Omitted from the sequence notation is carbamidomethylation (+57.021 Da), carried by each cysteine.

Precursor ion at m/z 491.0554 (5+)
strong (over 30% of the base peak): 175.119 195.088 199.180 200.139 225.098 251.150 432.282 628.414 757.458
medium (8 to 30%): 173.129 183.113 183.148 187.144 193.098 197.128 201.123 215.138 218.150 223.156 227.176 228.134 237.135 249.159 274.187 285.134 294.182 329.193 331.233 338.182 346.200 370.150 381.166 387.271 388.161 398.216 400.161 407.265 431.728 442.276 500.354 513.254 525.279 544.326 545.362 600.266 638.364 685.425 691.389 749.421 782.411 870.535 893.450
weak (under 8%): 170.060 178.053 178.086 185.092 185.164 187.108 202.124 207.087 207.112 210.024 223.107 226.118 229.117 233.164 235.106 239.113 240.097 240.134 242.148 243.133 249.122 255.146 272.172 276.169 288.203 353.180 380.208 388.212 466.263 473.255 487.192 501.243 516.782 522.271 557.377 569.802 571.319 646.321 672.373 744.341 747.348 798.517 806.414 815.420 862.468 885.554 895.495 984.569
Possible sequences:
1. IYSHIVRPGDLSGYSDFHLFK | highly likely, 90%
Mods: none; Theoretical neutral mass: 2450.2383 Da; Explained intensity: 10%; Cleavages seen: 8 of 20; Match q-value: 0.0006; Residues the ladder does not order: I1-H4, I5-D10, L11-Y14, F20-K21
Matched peaks: {"249.159": "a2+", "276.169": "y2-H2O+", "294.182": "y2+", "346.200": "y5++", "380.208": "b10+++", "407.265": "y3+", "501.243": "b4+", "544.326": "y4+", "569.802": "b10++", "691.389": "y5+", "806.414": "y6+", "893.450": "y7+"}

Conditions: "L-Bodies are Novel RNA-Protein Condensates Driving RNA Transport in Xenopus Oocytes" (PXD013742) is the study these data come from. Sample from Xenopus laevis. Conditions of this sample: material: oocyte lysate, cross-linked, size-exclusion void-volume fractions; time: stage II oocyte. Digestion: trypsin. Acquisition instrument: Q Exactive.